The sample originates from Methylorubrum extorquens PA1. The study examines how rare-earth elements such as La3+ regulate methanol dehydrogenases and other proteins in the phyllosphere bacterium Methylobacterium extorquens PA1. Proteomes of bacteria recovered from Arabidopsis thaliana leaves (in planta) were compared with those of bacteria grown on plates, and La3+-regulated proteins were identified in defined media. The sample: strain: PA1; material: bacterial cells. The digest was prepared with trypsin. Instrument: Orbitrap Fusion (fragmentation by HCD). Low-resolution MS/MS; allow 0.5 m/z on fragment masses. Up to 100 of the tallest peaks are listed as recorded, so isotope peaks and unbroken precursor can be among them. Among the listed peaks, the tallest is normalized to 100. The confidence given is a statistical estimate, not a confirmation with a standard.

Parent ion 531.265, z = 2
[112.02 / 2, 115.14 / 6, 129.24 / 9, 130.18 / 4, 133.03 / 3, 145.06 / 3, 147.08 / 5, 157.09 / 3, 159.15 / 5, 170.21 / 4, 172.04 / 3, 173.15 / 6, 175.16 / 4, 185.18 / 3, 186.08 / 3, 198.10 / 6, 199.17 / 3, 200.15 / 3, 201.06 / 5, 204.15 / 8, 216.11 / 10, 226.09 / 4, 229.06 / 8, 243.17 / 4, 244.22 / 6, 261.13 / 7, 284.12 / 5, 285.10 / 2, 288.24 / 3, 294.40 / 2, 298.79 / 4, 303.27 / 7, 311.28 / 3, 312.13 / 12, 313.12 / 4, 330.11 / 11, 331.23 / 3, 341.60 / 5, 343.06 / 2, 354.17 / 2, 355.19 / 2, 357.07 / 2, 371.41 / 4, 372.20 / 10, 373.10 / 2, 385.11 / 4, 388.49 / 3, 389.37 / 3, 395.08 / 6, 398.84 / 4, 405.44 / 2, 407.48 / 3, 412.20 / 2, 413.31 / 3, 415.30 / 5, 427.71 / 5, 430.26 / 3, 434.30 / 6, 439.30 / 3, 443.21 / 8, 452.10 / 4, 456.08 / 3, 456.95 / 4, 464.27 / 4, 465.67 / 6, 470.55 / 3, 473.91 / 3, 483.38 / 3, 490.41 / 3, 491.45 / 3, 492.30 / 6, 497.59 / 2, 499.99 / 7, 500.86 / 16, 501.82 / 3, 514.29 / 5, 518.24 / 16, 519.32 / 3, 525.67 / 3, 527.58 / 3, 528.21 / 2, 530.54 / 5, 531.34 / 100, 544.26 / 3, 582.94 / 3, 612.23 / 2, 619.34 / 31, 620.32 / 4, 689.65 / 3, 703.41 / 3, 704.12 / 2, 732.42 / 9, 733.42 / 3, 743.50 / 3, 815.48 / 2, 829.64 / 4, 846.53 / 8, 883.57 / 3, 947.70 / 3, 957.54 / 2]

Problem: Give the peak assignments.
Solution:
- 147.08: y1+
- 261.13: y2+
- 518.24: y4+
- 619.34: y5+
- 732.42: y6+
- 846.53: y7+
- 115.14: b1+
- 216.11: b2+
- 330.11: b3+
- 443.21: b4+
- 544.26: b5+
- 243.17: y2-H2O+
- 372.20: y3-NH3+
- 198.10: b2-H2O+
- 312.13: b3-H2O+
- 373.10: y3-NH3+ M+1
- 519.32: y4+ M+1
- 620.32: y5+ M+1
- 733.42: y6+ M+1

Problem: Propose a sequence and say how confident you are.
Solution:
- [Carbamyl]-ATNLTEQNK - very likely, 90%

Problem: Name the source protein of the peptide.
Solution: Large ribosomal subunit protein uL23 (rplW, A9W4Q3), residues 20 to 28.

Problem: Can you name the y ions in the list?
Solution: y1, y2, y4, y5, y6 and y7.